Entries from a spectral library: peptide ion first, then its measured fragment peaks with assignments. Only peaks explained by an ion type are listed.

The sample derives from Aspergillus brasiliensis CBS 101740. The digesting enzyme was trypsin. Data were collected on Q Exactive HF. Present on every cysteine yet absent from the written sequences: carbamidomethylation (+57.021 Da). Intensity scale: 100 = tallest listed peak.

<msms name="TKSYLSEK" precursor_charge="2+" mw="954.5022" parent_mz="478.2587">
<mz_values>74.0606 84.0811 86.0969 129.1022 130.0864 147.1127 230.1499 363.1858 476.2730 726.3637</mz_values>
<intensity_values>7 18 11 100 9 14 8 14 9 31</intensity_values>
<annotation>"a1+" "imm(K-NH3)" "imm(L/I)" "y1-H2O+" "y1-NH3+" "y1+" "b2+" "y3+" "y4+" "y6+"</annotation>
</msms>
P(correct): 0.98

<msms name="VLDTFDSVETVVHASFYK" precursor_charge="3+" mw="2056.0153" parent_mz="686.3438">
<mz_values>147.1133 185.1645 189.0861 213.1593 217.0816 263.1031 310.1733 328.1871 752.3750 851.4388 1051.5592 1180.5862 1366.6919</mz_values>
<intensity_values>25 100 13 33 20 17 12 19 29 39 19 47 19</intensity_values>
<annotation>"y1+" "a2+" "internal-DT-CO" "b2+" "internal-DT" "internal-FD" "y2+" "b3+" "y6+" "y7+" "y9+" "y10+" "y12+"</annotation>
</msms>
P(correct): 0.99

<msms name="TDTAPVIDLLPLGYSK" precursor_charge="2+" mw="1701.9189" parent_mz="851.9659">
<mz_values>129.1022 136.0753 147.1126 169.0976 169.1336 197.1287 201.1226 217.0818 229.1176 300.1192 318.1300 371.1544 425.2379 454.2287 468.2094 538.3242 657.8740 664.3656 777.4523 890.5339 1005.5516 1118.6378 1217.7192 1314.7731</mz_values>
<intensity_values>19 13 7 6 25 29 11 27 9 47 24 19 13 14 12 16 8 100 15 9 21 30 12 42</intensity_values>
<annotation>"y1-H2O+" "imm(Y)" "y1+" "internal-AP" "internal-PV-CO" "internal-PV" "internal-ID-CO" "b2+" "internal-ID" "b3-H2O+" "b3+" "b4-H2O+" "internal-PVID" "y4+" "b5-H2O+" "internal-PVIDL" "y12++" "y6+" "y7+" "y8+" "y9+" "y10+" "y11+" "y12+"</annotation>
</msms>
P(correct): 0.99